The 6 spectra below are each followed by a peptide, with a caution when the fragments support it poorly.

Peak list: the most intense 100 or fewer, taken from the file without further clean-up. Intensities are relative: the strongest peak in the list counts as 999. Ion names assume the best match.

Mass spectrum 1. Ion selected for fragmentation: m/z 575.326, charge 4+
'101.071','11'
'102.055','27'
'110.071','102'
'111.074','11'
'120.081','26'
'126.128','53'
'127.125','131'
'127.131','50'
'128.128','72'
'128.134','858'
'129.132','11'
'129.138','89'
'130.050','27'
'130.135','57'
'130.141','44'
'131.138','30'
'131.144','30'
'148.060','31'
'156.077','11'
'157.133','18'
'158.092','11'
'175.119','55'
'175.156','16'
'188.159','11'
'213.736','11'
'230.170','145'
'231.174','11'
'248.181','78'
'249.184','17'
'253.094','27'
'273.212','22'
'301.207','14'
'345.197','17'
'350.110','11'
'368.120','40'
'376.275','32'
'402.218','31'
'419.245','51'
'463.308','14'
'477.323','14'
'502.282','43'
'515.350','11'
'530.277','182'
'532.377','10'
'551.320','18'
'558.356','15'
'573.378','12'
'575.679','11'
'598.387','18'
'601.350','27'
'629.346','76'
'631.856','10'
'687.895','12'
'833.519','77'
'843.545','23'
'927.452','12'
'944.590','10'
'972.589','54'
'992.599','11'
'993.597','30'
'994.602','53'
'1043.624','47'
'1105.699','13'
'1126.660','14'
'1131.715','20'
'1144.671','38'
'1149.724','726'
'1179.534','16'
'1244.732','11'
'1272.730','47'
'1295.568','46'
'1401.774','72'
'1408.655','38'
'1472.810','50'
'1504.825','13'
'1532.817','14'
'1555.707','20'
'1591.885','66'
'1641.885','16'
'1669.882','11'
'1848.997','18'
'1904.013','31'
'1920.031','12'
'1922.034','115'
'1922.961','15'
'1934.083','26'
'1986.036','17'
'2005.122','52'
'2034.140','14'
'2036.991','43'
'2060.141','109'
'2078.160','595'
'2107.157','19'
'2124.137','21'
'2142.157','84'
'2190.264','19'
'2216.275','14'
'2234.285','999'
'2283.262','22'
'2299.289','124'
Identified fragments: 128.134 tag reporter | 230.170 tag ion | 127.125 tag reporter | 129.138 tag reporter | 833.519 y5-CH4SO | 1401.774 b9 | 128.128 tag reporter | 130.135 tag reporter | 175.119 y1 | 972.589 b5 | 126.128 tag reporter | 1472.810 b10 | 127.131 tag reporter | 1272.730 b8 | 1043.624 b6 | 130.141 tag reporter | 1144.671 b7 | 131.144 tag reporter | 131.138 tag reporter | 102.055 imm. E | 1934.083 y13-CH4SO | 120.081 imm. F | 843.545 b4 | 273.212 a1 | 2107.157 b13-NH3 | 1126.660 b7-H2O | 301.207 b1 | 231.174 tag ion iso1 | 1244.732 a8 | 129.132 tag reporter | 101.071 imm. Q | 515.350 y2-NH3 | 158.092 y1-NH3 | 532.377 y2 | 944.590 a5
Putative peptide: (tmt)-AANK(tmt)EATQEAFM(ox)K(tmt)R (very likely)

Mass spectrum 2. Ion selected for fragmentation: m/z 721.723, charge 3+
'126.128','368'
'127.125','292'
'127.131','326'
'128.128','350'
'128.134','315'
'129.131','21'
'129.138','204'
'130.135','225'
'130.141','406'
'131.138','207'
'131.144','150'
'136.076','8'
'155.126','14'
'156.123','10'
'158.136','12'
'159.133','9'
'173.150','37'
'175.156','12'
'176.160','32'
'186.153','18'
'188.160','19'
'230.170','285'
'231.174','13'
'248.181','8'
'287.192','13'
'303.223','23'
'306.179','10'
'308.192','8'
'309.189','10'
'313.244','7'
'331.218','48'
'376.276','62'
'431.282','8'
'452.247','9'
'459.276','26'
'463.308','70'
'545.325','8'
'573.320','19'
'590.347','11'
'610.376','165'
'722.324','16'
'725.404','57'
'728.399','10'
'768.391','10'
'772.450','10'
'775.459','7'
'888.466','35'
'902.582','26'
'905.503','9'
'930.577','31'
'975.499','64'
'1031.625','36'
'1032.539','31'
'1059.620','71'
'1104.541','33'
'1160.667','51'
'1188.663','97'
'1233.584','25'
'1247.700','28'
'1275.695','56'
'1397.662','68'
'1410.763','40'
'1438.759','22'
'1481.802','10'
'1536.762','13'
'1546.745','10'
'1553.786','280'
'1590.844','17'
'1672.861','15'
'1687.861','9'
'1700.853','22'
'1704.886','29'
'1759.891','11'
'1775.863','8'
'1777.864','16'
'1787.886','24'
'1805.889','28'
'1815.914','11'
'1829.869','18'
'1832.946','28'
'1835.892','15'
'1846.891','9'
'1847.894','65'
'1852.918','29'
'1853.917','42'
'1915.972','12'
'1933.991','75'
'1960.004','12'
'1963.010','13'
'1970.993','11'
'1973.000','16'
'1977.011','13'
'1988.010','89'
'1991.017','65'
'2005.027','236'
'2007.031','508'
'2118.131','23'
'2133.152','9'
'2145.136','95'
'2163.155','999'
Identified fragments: 2163.155 parent | 130.141 tag reporter | 126.128 tag reporter | 128.128 tag reporter | 127.131 tag reporter | 128.134 tag reporter | 127.125 tag reporter | 230.170 tag ion | 1553.786 b9 | 130.135 tag reporter | 131.138 tag reporter | 129.138 tag reporter | 610.376 y3 | 131.144 tag reporter | 1188.663 b6 | 1059.620 b5 | 463.308 y2 | 975.499 y6 | 376.276 y1 | 725.404 y4 | 1275.695 b7 | 1160.667 a6 | 331.218 b1 | 1410.763 a8 | 1031.625 a5 | 888.466 y5 | 1104.541 y7 | 930.577 b4 | 1704.886 y10 | 1247.700 a7 | 1832.946 y11 | 902.582 a4 | 459.276 b2 | 1233.584 y8 | 1787.886 b11 | 303.223 a1 | 1700.853 b10 | 1438.759 b8 | 129.131 tag reporter | 573.320 b3 | 1590.844 y9 | 1672.861 a10 | 231.174 tag ion iso1 | 1536.762 b9-NH3 | 1815.914 y11-NH3 | 1759.891 a11 | 768.391 b9-H2O²⁺ | 1687.861 y10-NH3 | 431.282 a2 | 545.325 a3 | 136.076 imm. Y
Putative peptide: (tmt)-TQNK(tmt)EESYDFSK(tmt) (near certain)

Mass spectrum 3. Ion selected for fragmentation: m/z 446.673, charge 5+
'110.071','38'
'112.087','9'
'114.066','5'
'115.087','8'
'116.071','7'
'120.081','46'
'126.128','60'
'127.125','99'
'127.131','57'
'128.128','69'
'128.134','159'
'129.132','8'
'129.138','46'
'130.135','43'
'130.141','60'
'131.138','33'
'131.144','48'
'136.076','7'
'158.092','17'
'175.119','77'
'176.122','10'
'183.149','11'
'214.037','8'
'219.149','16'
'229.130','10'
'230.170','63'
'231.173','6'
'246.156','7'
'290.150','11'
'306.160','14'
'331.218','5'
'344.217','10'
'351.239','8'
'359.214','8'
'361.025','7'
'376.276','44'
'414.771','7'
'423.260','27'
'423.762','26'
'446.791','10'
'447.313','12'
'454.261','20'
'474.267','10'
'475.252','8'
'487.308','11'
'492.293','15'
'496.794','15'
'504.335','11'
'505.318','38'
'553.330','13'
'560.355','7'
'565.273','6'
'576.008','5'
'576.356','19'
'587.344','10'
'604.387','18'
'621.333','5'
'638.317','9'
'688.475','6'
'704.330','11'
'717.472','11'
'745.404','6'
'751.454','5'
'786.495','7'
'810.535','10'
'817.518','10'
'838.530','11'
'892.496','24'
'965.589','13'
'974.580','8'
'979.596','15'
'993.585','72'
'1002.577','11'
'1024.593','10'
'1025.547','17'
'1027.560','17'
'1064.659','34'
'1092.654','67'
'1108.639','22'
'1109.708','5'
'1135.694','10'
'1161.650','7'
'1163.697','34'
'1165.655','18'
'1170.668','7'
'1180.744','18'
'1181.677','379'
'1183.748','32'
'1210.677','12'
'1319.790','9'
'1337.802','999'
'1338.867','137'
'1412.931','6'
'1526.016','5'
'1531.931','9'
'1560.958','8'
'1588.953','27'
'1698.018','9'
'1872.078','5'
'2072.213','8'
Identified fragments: 128.134 tag reporter | 127.125 tag reporter | 128.128 tag reporter | 230.170 tag ion | 126.128 tag reporter | 130.141 tag reporter | 127.131 tag reporter | 131.144 tag reporter | 129.138 tag reporter | 376.276 y1 | 130.135 tag reporter | 110.071 imm. H | 131.138 tag reporter | 1588.953 b8 | 504.335 y2 | 487.308 y2-NH3 | 704.330 b4 | 1531.931 b7 | 1560.958 a8 | 129.132 tag reporter | 1412.931 y6 | 231.173 tag ion iso1 | 576.008 b9³⁺ | 331.218 b1 | 1526.016 y7
Putative peptide: (tmt)-TEEDLK(tmt)K(tmt)GHQK(tmt) (very likely)

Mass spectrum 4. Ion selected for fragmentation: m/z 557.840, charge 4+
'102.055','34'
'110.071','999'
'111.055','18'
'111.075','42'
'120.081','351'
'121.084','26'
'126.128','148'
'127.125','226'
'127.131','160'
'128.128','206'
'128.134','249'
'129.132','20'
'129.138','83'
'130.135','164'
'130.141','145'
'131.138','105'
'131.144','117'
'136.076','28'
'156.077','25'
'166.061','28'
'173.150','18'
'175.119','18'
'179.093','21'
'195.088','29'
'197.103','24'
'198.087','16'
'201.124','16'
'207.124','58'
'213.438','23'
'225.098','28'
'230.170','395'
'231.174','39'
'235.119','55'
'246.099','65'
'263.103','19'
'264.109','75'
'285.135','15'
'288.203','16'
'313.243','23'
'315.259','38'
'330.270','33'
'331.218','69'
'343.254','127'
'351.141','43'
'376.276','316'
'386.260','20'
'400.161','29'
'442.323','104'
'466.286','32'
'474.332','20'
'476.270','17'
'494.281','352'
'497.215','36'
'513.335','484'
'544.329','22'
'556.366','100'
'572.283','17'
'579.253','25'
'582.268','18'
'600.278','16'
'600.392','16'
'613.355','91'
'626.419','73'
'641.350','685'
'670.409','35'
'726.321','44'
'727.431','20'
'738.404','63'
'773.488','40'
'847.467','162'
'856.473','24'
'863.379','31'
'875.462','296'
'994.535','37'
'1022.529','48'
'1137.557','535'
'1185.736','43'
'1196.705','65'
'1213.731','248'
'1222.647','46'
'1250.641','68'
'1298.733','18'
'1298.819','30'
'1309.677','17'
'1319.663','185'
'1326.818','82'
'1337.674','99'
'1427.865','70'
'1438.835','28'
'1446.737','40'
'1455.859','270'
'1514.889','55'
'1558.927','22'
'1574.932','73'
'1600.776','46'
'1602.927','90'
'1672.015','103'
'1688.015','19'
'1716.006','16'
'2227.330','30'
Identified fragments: 110.071 imm. H | 513.335 y2 | 230.170 tag ion | 120.081 imm. F | 376.276 y1 | 1455.859 b9 | 128.134 tag reporter | 1213.731 b7 | 127.125 tag reporter | 128.128 tag reporter | 130.135 tag reporter | 127.131 tag reporter | 126.128 tag reporter | 130.141 tag reporter | 343.254 b1 | 131.144 tag reporter | 131.138 tag reporter | 442.323 b2 | 1602.927 b10 | 129.138 tag reporter | 1326.818 b8 | 626.419 y3 | 1574.932 a10 | 1427.865 a9 | 1196.705 b7-NH3 | 1185.736 a7 | 111.075 imm. H iso1 | 773.488 y4 | 231.174 tag ion iso1 | 315.259 a1 | 670.409 b4 | 102.055 imm. E | 1298.819 a8 | 1438.835 b9-NH3 | 121.084 imm. F iso1 | 856.473 b6 | 1558.927 y9 | 544.329 int. GEK(tmt) | 727.431 b5 | 129.132 tag reporter | 1688.015 a11 | 600.392 int. EK(tmt)L | 1716.006 b11
Putative peptide: (tmt)-LVNNGEK(tmt)LEFLHK(tmt) (near certain)

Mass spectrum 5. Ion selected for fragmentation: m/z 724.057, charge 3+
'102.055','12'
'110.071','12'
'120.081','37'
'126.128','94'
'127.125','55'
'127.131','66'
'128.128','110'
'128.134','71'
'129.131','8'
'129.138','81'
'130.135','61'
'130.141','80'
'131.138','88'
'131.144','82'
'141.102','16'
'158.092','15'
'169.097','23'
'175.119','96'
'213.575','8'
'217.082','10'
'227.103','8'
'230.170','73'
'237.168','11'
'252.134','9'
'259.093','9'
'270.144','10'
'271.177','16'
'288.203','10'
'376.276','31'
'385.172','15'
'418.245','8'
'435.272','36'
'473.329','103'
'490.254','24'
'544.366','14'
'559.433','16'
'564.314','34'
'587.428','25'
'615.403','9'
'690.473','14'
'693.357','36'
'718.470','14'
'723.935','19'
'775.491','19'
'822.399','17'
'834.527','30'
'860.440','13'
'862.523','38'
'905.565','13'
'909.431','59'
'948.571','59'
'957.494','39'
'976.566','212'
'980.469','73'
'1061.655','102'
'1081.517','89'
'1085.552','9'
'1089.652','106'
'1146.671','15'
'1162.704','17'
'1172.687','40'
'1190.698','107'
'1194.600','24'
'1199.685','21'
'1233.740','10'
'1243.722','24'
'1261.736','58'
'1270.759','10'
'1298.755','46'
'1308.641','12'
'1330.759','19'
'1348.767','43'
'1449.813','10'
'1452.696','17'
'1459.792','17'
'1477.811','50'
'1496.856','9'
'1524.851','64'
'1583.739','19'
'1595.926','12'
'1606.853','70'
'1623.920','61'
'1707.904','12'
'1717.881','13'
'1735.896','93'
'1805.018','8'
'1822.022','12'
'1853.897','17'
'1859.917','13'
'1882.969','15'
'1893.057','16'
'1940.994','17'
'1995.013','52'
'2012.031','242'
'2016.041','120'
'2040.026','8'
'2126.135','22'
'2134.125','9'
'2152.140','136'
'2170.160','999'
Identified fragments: 2170.160 parent | 976.566 b5 | 128.128 tag reporter | 1190.698 b7 | 1089.652 b6 | 1061.655 a6 | 175.119 y1 | 126.128 tag reporter | 1735.896 b12 | 1081.517 y9 | 131.138 tag reporter | 131.144 tag reporter | 129.138 tag reporter | 130.141 tag reporter | 980.469 y8 | 230.170 tag ion | 128.134 tag reporter | 1606.853 b11 | 127.131 tag reporter | 130.135 tag reporter | 948.571 a5 | 909.431 y7 | 1261.736 b8 | 127.125 tag reporter | 1477.811 b10 | 1348.767 b9 | 1172.687 b7-H2O | 862.523 b4 | 120.081 imm. F | 435.272 y3 | 693.357 y5 | 564.314 y4 | 834.527 a4 | 587.428 b1 | 1243.722 b8-H2O | 1194.600 y10 | 775.491 b3 | 1583.739 y14 | 1330.759 b9-H2O | 1452.696 y13 | 822.399 y6 | 1459.792 b10-H2O | 1162.704 a7 | 271.177 y2-NH3 | 559.433 a1 | 1882.969 b13 | 158.092 y1-NH3 | 718.470 b2 | 690.473 a2 | 1717.881 b12-H2O | 1308.641 y11 | 1707.904 a12 | 102.055 imm. E | 288.203 y2 | 1449.813 a10 | 1233.740 a8 | 418.245 y3-NH3 | 129.131 tag reporter
Putative peptide: (tmt)-K(tmt)MGSNLTASEEEFLR (near certain)

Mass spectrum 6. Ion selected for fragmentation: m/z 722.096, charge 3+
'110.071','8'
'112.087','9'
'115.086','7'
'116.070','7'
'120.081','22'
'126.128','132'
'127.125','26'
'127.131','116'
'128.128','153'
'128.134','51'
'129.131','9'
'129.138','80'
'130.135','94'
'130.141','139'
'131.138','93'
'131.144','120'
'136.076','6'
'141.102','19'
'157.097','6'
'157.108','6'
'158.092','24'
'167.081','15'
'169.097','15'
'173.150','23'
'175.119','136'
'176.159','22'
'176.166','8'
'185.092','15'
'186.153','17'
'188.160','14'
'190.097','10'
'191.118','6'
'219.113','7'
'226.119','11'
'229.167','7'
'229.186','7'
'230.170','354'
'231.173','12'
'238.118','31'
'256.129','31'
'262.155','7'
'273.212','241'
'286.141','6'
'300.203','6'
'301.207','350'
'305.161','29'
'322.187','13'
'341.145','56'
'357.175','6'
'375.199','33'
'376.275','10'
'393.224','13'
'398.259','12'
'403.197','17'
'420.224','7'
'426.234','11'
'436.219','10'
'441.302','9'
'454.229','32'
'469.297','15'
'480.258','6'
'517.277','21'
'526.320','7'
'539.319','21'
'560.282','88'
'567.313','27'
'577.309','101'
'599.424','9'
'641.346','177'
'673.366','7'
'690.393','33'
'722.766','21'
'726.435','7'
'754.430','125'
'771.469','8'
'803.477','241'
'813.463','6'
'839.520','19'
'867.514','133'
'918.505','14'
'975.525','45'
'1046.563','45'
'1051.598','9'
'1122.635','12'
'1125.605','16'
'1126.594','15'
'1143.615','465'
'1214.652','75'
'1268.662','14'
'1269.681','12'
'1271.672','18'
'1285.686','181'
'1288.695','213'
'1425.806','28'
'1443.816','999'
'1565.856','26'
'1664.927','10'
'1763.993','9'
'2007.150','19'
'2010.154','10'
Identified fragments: 230.170 tag ion | 128.128 tag reporter | 130.141 tag reporter | 175.119 y1 | 126.128 tag reporter | 131.144 tag reporter | 127.131 tag reporter | 130.135 tag reporter | 131.138 tag reporter | 129.138 tag reporter | 128.134 tag reporter | 1565.856 b11 | 127.125 tag reporter | 158.092 y1-NH3 | 231.173 tag ion iso1 | 1664.927 b12 | 599.424 y5 | 112.087 imm. R-NH3 | 1763.993 b13 | 129.131 tag reporter | 771.469 y7 | 157.108 y1-H2O | 136.076 imm. Y
Putative peptide: (tmt)-SLASYGLK(tmt)DGDVVILR (toss-up)

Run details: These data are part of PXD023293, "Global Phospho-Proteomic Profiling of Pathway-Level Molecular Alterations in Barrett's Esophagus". The sample was prepared from Homo sapiens. Protease for the digest: trypsin. The mass spectrometer was Q Exactive HF-X. Peaks come from MaxQuant's processed lists, in which most multiply charged fragments are given as 1+.